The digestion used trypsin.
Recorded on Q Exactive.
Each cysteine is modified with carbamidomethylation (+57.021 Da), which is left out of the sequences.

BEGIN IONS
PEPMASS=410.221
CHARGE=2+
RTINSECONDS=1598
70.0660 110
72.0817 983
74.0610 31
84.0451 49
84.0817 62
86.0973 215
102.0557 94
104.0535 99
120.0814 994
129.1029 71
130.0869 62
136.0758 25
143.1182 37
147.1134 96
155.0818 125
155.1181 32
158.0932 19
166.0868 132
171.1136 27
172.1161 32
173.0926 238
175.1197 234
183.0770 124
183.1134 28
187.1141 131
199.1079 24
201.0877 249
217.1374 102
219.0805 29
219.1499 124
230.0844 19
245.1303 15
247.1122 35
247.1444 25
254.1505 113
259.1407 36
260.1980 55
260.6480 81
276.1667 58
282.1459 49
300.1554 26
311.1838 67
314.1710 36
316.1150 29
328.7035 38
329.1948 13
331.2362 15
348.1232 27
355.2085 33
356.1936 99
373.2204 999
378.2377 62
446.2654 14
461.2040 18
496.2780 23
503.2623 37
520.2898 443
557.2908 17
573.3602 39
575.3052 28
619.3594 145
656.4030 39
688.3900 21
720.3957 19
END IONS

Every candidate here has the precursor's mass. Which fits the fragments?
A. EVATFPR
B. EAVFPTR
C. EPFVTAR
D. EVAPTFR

Answer: B (EAVFPTR).

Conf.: 99%
Annotated peaks:
Imm-P	70.0660
Imm-V	72.0817
Imm-T	74.0610
Imm-E-H2O	84.0451
a1	102.0557
Imm-F	120.0814
internal AV-CO	143.1182
y1-NH3	158.0932
internal AV	171.1136
a2	173.0926
y1	175.1197
b2-H2O	183.0770
internal PT	199.1079
b2	201.0877
internal VF-CO	219.1499
internal FP	245.1303
internal VF	247.1444
y2-NH3	259.1407
y4++	260.6480
y2	276.1667
b3-H2O	282.1459
b3	300.1554
y3-H2O	355.2085
y3-NH3	356.1936
y3	373.2204
y4-NH3	503.2623
y4	520.2898
y5	619.3594